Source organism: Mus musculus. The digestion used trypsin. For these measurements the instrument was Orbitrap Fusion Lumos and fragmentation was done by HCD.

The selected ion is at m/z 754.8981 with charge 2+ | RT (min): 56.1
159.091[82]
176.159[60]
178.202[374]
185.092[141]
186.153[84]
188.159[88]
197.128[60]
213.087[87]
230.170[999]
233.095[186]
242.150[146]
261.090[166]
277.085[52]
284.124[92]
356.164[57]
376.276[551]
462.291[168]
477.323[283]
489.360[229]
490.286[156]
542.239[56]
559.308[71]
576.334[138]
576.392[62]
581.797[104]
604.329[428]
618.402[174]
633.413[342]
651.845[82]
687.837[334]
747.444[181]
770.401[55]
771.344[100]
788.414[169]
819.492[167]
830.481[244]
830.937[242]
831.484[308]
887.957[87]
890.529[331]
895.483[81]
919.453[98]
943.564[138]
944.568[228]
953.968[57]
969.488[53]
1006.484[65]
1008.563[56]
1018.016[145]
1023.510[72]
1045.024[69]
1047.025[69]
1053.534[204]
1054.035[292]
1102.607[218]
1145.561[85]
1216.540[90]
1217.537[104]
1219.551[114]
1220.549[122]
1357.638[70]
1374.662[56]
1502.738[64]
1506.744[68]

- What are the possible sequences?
  EMLQIM[Oxidation]EEIK[TMT6plex] [very strong]

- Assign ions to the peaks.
  - intact tag, 230.170
- y1, 376.276
- y5-CH4SO, 830.481
- y2, 489.360
- a2, 233.095
- y4, 747.444
- y3, 618.402
- b2, 261.090
- y6-CH4SO, 943.564
- y7-H2O++, 559.308
- b3-H2O, 356.164

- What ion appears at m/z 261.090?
  m/z 261.090 is assigned as b2, that is, the first 2 residues (EM), charge 1+.

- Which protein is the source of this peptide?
  Alanine--glyoxylate aminotransferase (Agxt, O35423), residues 74 to 83.

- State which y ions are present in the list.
  y1, y2, y3 and y4.

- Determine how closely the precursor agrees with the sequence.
  Using the theoretical m/z of 754.8987, one obtains an error of -0.8 ppm.